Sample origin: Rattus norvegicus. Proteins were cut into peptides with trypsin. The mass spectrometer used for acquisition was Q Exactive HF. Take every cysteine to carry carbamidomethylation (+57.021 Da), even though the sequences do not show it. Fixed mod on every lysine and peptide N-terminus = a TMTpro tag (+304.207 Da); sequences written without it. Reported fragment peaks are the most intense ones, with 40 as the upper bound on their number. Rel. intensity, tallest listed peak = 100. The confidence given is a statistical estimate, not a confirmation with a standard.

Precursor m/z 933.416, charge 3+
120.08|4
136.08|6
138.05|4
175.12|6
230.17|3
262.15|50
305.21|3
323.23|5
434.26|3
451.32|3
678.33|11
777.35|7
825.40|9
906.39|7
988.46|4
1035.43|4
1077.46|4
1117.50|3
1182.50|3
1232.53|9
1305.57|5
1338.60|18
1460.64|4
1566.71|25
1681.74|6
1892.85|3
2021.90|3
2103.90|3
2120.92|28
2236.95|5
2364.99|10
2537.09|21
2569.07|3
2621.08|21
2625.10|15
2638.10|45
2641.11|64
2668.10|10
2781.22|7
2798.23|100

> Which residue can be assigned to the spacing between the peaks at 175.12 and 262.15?
The two peaks differ by 87.03; this matches serine (S), residue mass 87.03.

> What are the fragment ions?
175.12 (y1); 262.15 (y2); 777.35 (y7); 906.39 (y8); 1035.43 (y9); 1182.50 (y10); 1338.60 (y11); 1566.71 (y13); 1681.74 (y14); 2120.92 (y17); 2364.99 (y19); 434.26 (b1); 678.33 (b3); 825.40 (b4); 988.46 (b5); 1117.50 (b6); 1232.53 (b7); 1460.64 (b9); 1892.85 (b12); 2021.90 (b13); 2537.09 (b18); 2103.90 (y17-17); 2798.23 (precursor); 120.08 (immonium F); 136.08 (immonium Y); 305.21 (whole tag)

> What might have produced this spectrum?
EEDFYEDLDRFEENGTQDSR (secure, 99%)